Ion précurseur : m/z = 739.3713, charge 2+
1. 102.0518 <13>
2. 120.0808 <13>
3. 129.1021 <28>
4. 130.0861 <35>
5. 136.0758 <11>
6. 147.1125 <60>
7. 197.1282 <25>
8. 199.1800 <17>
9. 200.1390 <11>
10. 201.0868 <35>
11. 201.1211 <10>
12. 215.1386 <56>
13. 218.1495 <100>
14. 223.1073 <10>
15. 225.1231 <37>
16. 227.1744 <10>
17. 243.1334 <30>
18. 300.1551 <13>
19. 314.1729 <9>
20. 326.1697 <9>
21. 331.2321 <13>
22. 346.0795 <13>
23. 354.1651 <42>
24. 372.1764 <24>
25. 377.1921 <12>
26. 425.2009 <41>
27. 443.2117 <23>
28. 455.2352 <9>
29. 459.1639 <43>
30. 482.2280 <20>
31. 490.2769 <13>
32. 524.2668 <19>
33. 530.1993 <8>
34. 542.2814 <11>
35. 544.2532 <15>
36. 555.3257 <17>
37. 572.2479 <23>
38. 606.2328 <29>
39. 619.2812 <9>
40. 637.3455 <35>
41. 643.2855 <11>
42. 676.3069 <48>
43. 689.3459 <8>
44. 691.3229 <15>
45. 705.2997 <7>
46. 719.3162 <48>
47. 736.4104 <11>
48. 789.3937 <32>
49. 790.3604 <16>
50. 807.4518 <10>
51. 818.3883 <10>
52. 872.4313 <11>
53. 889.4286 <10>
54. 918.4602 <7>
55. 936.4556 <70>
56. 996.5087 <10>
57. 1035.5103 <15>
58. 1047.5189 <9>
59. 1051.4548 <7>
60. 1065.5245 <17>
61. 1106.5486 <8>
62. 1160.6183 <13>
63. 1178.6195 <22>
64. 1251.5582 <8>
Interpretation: ELEAVFLGHC[+47.9847]IAK
P(correct): 90%
Mods: trioxidation on C10
Molecular formula: C65H104N16O21S
Calculated monoisotopic mass: 1476.7283 Da
Precursor mass error: -0.1 ppm
Share of listed intensity explained: 65%
Bonds covered: 11 of 12
Protein match: Xaa-Pro aminopeptidase (SMACR_04549, A0A8S8ZHE1)
Observed mass: 1476.728 Da
Order not fixed by the main ion series: E1-L2
Peaks accounted for: y1 = 147.1125; y2 = 218.1495; y3 = 331.2321; y4 = 482.2280; y5 = 619.2812; y6 = 676.3069; y7 = 789.3937; y8 = 936.4556; y9 = 1035.5103; y10 = 1106.5486; b2 = 243.1334; b3 = 372.1764; b4 = 443.2117; b5 = 542.2814; b6 = 689.3459; b9 = 996.5087; y1-H2O = 129.1021; y1-NH3 = 130.0861; y2-H2O = 200.1390; y2-NH3 = 201.1211; b2-H2O = 225.1231; b3-H2O = 354.1651; b4-H2O = 425.2009; b5-H2O = 524.2668; a2 = 215.1386; internal EA = 201.0868; internal EAV = 300.1551; internal LEA = 314.1729; internal GHC[+47.9847] = 346.0795; internal FLGH = 455.2352; internal LGHC[+47.9847] = 459.1639; immonium F = 120.0808

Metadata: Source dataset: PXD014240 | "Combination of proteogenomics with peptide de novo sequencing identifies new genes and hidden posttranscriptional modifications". This sample is of Sordaria macrospora origin. Digested with trypsin.